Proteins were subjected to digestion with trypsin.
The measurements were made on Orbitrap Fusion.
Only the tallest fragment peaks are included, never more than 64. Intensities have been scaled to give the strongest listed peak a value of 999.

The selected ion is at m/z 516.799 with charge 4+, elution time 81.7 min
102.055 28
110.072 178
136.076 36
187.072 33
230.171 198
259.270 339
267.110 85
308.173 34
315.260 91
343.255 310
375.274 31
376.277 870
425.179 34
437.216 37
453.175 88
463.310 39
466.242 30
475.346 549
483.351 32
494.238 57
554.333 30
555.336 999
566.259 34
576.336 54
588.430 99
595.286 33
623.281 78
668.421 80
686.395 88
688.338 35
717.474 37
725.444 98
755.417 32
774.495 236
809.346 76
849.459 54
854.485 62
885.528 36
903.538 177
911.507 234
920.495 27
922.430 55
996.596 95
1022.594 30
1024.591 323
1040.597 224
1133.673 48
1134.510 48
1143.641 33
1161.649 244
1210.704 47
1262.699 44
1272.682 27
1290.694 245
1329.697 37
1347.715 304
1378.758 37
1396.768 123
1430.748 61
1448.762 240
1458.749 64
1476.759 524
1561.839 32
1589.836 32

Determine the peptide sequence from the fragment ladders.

The precursor has m/z 516.799 and charge 4+, which gives a neutral mass of 2063.167 Da.

Starting from water plus a proton (19.018), the y series reads from the C-terminus:
y1 376.277: +357.259 = K(+229.16)
y2 475.346: +99.069 = V
y3 588.430: +113.084 = L/I
y4 717.474: +129.044 = E
y5 774.495: +57.021 = G
y6 903.538: +129.043 = E
y7 1040.597: +137.059 = H
y9 1210.704: +170.107 = a gap consistent with A + V, or G + L/I
y? 1396.768: +186.064 = a gap consistent with W, or A + D, or E + G
MH+ exceeds the last y ion by 667.41, corresponding to an unresolved gap

The b ladder begins at 1.007 (a proton) and is read from the N-terminus:
b1 343.255: +342.248 = L/I with the terminal +229.16
b3 555.336: +212.081 = a gap consistent with D + P
b4 668.421: +113.085 = L/I
b5 725.444: +57.023 = G
b6 854.485: +129.041 = E
b7 911.507: +57.022 = G
b8 1024.591: +113.084 = L/I
b9 1161.649: +137.058 = H
b10 1290.694: +129.045 = E
b11 1347.715: +57.021 = G
b12 1476.759: +129.044 = E
b13 1589.836: +113.077 = L/I
From the end of the b ladder to the whole peptide (MH+, less water): 456.33 = a gap consistent with K(+229.16) + V

Result: (tmt)-L[gap 212.081]LGEGLHEGELVK(tmt), incomplete where a mass is shown. Leu and Ile weigh the same, so both are written L.

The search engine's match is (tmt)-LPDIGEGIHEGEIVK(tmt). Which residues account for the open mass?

- PD: calculated 212.080, observed 212.081
Peptide mass: 2063.167 Da (calculated).

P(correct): 0.99
Interpreted peaks:
555.336	b3
376.277	y1
475.346	y2
1476.759	b12
1024.591	b8
343.255	b1
1347.715	b11
1290.694	b10
1161.649	b9
1448.762	a12
774.495	y5
911.507	b7
1040.597	y7
230.171	intact tag
110.072	immonium H
903.538	y6
1396.768	y11
588.430	y3
725.444	b5
996.596	a8
315.260	a1
453.175	HEGE internal
267.110	HE internal
668.421	b4
1458.749	b12-H2O
854.485	b6
1210.704	y9
1262.699	a10
1378.758	y11-H2O
1329.697	b11-H2O
437.216	EGIH internal
717.474	y4
885.528	y6-H2O
308.173	GIH internal
1143.641	b9-H2O
187.072	GE internal
1561.839	a13
1589.836	b13
1022.594	y7-H2O
102.055	immonium E
1272.682	b10-H2O